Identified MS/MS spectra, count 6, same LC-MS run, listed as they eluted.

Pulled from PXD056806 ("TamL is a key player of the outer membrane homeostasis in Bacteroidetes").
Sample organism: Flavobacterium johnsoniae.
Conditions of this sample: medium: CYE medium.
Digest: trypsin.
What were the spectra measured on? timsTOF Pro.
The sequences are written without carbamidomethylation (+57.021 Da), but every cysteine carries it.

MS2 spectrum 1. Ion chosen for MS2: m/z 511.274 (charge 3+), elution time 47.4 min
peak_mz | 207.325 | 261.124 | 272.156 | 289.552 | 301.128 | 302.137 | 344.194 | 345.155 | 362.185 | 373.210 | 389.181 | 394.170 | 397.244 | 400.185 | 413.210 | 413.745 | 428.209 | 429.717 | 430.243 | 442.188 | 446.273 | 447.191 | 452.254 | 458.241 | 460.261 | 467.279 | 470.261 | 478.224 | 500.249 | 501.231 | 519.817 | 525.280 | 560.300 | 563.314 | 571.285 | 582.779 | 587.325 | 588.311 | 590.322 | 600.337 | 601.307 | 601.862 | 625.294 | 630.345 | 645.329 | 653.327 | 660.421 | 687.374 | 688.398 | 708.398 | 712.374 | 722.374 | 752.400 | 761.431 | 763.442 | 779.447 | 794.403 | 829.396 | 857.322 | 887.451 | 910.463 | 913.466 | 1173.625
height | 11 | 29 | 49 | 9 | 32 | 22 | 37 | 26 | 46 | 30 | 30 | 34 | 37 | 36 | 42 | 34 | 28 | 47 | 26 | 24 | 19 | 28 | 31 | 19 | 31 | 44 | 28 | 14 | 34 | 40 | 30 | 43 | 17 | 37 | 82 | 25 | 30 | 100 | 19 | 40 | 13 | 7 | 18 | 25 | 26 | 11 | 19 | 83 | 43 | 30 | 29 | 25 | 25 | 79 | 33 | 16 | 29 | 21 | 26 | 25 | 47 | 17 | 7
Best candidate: SAVTSLASQVANQQK - 0.90
Modifications: none; Chemical formula: C63H110N20O24; Neutral mass: 1530.800 Da; Stretches of unproven order: S1-T4, S5-A7, S8-Q9, A11-K15
Ions assigned: y_6(2+) (344.194); int. TSLA (373.210); b_5-H2O (428.209); y_4-NH3 (500.249); y_5-NH3 (571.285); y_11(2+) (587.325); y_5 (588.311); b_7 (630.345); y_6 (687.374); y_11 (1173.625)

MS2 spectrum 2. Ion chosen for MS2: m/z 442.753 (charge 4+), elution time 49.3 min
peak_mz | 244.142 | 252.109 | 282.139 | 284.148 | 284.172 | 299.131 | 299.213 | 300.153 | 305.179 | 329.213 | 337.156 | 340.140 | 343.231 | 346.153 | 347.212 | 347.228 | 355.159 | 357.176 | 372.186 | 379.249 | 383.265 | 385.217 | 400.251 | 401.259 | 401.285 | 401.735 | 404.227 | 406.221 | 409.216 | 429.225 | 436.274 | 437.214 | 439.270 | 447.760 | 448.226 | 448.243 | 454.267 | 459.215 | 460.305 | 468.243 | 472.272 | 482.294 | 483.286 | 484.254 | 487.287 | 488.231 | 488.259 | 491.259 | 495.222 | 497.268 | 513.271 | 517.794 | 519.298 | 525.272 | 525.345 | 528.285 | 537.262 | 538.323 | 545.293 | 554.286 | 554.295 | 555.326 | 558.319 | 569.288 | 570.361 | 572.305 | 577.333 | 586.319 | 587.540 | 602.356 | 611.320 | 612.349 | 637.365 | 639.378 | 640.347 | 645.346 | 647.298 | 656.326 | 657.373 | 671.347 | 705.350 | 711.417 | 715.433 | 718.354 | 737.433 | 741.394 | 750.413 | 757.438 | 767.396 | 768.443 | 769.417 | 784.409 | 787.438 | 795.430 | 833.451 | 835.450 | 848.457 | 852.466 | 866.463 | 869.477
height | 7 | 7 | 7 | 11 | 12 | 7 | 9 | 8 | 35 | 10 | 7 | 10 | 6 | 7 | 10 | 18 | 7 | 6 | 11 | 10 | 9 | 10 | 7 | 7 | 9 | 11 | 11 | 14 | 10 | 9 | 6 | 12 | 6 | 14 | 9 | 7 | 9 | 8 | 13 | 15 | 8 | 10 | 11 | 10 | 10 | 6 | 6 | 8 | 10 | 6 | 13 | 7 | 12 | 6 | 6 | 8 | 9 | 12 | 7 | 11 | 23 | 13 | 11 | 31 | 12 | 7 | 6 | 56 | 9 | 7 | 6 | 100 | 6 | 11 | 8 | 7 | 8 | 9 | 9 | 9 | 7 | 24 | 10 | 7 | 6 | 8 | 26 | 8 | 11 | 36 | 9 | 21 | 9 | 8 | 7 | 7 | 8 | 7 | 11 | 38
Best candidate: TIKNEISLTGVGLHTGK - 0.99
Modifications: none; Chemical formula: C77H134N22O25; Neutral mass: 1766.983 Da; Stretches of unproven order: T1-K3, N4-E5, I6-L8, L13-H14, T15-K17
Ions assigned: y_3 (305.179); b_3 (343.231); y_7-H2O(2+) (347.212); int. NEI (357.176); int. KNE (372.186); b_4-H2O (439.270); y_5 (555.326); b_5-NH3 (569.288); b_5 (586.319); y_6 (612.349); y_7 (711.417); y_8-H2O (750.413); y_8 (768.443); b_7-NH3 (769.417); y_9-NH3 (852.466); y_9 (869.477)

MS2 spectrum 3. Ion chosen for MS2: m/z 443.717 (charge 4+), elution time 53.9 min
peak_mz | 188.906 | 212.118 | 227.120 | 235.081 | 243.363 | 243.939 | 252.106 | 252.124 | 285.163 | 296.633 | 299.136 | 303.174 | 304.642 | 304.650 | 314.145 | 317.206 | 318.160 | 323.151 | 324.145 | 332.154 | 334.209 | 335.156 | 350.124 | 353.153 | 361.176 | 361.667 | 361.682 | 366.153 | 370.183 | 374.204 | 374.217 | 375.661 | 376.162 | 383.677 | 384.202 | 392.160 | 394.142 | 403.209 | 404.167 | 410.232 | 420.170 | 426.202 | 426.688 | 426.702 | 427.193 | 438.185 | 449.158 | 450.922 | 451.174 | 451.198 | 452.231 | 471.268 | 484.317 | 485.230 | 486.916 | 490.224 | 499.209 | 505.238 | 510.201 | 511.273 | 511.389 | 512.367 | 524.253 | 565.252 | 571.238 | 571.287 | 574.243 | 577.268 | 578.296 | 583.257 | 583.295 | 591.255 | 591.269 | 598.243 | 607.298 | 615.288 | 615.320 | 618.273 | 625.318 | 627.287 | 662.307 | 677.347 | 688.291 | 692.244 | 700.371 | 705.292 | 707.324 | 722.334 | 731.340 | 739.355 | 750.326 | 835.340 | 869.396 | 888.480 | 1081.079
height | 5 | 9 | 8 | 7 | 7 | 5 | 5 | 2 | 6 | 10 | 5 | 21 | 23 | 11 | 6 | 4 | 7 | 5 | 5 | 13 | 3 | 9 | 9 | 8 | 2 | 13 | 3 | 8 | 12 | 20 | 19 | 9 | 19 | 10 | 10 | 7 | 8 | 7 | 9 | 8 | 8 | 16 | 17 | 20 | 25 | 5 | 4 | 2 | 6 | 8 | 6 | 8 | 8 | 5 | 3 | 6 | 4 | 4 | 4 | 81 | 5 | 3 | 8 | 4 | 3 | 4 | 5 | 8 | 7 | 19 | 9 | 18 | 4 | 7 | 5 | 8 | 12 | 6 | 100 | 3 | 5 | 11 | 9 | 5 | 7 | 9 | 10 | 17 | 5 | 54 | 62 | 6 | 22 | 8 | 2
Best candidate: GTNWQDAIFNNHAQR - 0.90
Modifications: none; Chemical formula: C76H110N26O24; Neutral mass: 1770.839 Da; Stretches of unproven order: G1-F9, Q14-R15
Ions assigned: y_2 (303.174); y_5-NH3(2+) (304.650); y_6-NH3(2+) (361.667); int. NNH (366.153); y_6(2+) (370.183); y_3 (374.217); int. FNN (376.162); y_4 (511.273); y_5 (625.318); y_6-NH3 (722.334); y_6 (739.355); b_8-NH3 (869.396)

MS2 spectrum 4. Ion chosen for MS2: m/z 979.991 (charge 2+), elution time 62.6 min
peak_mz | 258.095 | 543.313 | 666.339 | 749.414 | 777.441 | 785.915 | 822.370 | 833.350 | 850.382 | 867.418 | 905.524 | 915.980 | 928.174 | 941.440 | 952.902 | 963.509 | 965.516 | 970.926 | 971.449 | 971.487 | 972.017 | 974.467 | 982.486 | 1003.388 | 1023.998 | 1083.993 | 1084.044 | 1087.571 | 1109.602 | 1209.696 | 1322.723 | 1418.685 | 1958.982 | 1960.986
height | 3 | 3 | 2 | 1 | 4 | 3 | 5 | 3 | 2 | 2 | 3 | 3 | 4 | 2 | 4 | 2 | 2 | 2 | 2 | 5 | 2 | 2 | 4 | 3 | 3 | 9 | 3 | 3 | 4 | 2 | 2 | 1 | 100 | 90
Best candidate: EQMFTNVGFRPYTIQK - 0.90
Modifications: none; Chemical formula: C89H135N23O25S; Neutral mass: 1957.967 Da; Stretches of unproven order: E1-M3, F4-T5, N6-V7, G8-F9, P11-K16
Ions assigned: y_6 (749.414); y_13(2+) (785.915); b_7-NH3 (833.350); b_7 (850.382); y_7 (905.524); parent-NH3(2+) (971.487); y_9 (1109.602); y_11 (1322.723); parent (1958.982)

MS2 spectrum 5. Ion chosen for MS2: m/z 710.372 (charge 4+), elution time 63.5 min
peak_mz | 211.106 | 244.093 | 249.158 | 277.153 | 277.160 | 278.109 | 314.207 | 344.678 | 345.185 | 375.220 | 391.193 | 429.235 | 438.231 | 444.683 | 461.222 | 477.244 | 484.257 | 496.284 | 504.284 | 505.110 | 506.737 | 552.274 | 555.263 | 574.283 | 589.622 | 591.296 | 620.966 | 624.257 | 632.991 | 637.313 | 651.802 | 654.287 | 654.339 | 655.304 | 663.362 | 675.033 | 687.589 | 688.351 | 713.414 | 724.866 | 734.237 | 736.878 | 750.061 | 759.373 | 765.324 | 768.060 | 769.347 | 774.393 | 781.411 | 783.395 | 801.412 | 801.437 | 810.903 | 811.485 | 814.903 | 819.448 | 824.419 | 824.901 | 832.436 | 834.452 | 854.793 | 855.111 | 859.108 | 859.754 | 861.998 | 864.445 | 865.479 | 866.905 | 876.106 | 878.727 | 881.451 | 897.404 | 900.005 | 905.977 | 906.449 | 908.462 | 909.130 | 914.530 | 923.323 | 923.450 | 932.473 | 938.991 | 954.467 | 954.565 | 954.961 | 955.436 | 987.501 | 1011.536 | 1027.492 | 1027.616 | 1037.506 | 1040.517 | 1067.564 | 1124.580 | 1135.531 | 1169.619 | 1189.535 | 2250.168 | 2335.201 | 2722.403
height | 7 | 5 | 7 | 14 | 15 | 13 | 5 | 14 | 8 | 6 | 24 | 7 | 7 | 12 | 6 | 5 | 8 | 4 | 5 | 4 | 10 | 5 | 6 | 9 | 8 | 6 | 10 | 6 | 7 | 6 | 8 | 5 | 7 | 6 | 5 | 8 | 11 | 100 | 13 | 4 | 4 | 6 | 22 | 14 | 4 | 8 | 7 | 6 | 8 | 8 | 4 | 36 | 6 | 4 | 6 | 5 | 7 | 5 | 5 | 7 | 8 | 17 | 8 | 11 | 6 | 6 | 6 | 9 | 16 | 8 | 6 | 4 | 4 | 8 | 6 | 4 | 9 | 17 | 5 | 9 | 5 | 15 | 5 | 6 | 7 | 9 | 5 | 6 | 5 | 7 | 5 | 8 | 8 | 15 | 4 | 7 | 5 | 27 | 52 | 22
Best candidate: LYNISPGYQHPKDPNSLLIPTDVEK - 0.99
Modifications: none; Chemical formula: C129H200N32O40; Neutral mass: 2837.459 Da; Stretches of unproven order: S5-Y8, Q9-D13, P14-S16, T21-D22, E24-K25
Ions assigned: a_2 (249.158); b_2 (277.153); int. SLL (314.207); y_6(2+) (344.678); y_3 (375.220); b_3 (391.193); int. PKDP (438.231); b_4 (504.284); int. PKDPN (552.274); b_5-NH3 (574.283); y_5 (591.296); y_12(2+) (663.362); y_6 (688.351); b_20(3+) (750.061); y_7 (801.437); y_23(3+) (854.793); b_23(3+) (855.111); b_16(2+) (906.449); b_8 (908.462); y_24(3+) (909.130); y_8 (914.530); b_17-NH3(2+) (954.467); b_17-NH3(2+) 13C (954.961); y_9 (1027.616); b_19-NH3(2+) (1067.564); b_20(2+) (1124.580); y_21 (2335.201)

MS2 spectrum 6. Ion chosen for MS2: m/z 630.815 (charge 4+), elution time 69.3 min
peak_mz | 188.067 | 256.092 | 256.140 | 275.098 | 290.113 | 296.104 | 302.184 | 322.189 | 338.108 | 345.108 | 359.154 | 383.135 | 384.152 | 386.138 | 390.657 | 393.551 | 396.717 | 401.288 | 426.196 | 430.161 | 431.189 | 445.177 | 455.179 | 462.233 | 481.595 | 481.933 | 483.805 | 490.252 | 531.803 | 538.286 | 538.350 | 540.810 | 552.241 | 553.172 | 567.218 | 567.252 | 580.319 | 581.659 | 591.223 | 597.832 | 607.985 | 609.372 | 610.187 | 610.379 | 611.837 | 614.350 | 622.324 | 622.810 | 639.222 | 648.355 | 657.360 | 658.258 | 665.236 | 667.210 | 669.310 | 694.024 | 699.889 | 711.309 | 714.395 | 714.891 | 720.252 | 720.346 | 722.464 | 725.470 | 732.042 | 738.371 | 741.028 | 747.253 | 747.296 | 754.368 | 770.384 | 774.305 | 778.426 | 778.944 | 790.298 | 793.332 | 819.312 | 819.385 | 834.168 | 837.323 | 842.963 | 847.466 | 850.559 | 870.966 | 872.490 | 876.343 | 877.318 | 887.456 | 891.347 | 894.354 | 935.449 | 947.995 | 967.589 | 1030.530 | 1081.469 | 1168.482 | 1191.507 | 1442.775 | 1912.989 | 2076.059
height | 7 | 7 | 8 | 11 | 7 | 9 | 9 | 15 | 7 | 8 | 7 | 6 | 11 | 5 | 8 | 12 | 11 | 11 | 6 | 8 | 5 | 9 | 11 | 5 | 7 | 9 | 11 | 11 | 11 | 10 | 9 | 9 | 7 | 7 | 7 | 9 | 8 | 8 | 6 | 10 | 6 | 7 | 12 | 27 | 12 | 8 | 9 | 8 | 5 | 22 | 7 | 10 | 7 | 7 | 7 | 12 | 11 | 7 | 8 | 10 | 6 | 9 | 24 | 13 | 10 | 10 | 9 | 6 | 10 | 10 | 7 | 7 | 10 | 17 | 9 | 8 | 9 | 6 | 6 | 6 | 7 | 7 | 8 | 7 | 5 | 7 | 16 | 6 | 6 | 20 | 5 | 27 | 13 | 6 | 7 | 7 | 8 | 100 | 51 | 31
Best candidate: NLGCYGDGGAIFTNDDKLAHIIR - 0.99
Modifications: only the fixed ones; Chemical formula: C109H170N32O35S; Neutral mass: 2519.231 Da; Stretches of unproven order: N1-C4, G6-D7, I21-R23
Ions assigned: int. LAH (322.189); int. DDK (359.154); y_3 (401.288); y_12(3+) (481.595); y_12(3+) 13C (481.933); y_9-H2O(2+) (531.803); y_4 (538.350); y_9(2+) (540.810); b_5-NH3 (591.223); y_10(2+) (597.832); y_5 (609.372); y_11(2+) (648.355); y_6 (722.464); y_13(2+) (778.426); b_8-H2O (819.312); b_8 (837.323); y_7 (850.559); y_16(2+) (870.966); b_9-H2O (876.343); b_9-NH3 (877.318); b_9 (894.354); y_18-H2O(2+) (947.995); y_12 (1442.775); y_18 (1912.989); y_19 (2076.059)